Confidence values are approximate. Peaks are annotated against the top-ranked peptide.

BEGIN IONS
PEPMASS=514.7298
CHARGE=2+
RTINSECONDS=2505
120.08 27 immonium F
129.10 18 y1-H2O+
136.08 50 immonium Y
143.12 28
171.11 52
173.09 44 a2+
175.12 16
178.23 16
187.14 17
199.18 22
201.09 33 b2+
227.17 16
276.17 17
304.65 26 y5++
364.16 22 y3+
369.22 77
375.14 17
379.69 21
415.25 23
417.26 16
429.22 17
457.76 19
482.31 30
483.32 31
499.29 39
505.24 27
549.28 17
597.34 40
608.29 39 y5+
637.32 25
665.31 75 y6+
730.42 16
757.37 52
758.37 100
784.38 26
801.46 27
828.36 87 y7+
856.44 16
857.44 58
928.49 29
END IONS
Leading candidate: AEYGPFC(+57.02)GK
How sure: very high
Precursor mass error: +1.7 ppm | Bonds covered: 4 of 8

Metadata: For digestion, trypsin was used. Instrument: Orbitrap Fusion Lumos, HCD.